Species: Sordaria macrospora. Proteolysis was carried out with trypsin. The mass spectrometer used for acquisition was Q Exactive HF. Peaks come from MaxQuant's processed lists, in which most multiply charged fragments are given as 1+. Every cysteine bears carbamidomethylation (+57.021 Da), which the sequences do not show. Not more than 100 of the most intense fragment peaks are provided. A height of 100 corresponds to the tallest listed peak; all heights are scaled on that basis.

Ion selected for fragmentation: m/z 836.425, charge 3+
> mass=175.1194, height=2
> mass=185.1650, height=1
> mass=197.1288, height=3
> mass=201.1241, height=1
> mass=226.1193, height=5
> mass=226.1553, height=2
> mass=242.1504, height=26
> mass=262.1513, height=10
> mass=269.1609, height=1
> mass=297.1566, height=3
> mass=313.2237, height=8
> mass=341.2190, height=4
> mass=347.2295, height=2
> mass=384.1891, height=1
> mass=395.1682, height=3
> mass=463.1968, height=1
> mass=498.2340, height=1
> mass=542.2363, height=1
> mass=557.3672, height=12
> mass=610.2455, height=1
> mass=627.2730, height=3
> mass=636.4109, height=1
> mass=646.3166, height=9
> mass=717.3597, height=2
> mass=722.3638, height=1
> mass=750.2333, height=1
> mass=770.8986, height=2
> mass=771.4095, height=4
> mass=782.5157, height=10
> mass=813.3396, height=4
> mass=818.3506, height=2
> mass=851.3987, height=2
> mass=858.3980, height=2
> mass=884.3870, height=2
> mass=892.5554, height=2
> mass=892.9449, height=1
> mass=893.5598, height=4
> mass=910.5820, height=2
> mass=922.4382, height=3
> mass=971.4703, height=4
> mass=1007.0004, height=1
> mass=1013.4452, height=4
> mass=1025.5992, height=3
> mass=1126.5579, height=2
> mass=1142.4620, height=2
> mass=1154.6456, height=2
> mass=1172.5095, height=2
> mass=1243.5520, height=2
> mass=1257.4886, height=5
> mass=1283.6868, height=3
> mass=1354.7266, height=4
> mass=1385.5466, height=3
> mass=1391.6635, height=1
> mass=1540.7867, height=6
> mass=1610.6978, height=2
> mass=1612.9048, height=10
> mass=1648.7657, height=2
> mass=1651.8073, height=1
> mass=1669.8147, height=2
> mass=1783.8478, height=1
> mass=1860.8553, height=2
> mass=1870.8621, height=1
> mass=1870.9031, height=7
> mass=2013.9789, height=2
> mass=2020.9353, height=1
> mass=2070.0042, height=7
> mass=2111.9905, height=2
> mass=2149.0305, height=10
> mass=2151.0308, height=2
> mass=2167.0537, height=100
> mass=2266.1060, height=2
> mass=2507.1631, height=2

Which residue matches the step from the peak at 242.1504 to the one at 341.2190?
A gap of 99.0686 fits valine (V), residue mass 99.0684.

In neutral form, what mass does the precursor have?
2506.253 Da, the result of (m/z minus 1.00728) times 3.

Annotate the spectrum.
y3+ (347.2295), y5+ (557.3672), y7+ (782.5157), y8+ (910.5820), y9+ (1025.5992), y10+ (1154.6456), y11+ (1283.6868), y12+ (1354.7266), y14+ (1540.7867), y14++ (770.8986), y17+ (1870.9031), y18++ (971.4703), y19++ (1007.0004), y20+ (2070.0042), y21+ (2167.0537), y22+ (2266.1060), b3+ (242.1504), b4+ (341.2190), y8-H2O+ (892.5554), y15-H2O+ (1651.8073), y21-H2O+ (2149.0305), a4+ (313.2237), internal VP (197.1288), internal LS (201.1241), internal QP (226.1193), internal PK (226.1553), internal PGAA (297.1566), internal PGAAS (384.1891), internal PGAASN (498.2340), internal PKPLSL (636.4109)

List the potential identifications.
AGLVPGAASNEGEAEEDQPKPLSLK - 0.99

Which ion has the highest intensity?
m/z 2167.0537 represents y21+, namely the last 21 residues (PGAASNEGEAEEDQPKPLSLK), charge 1+.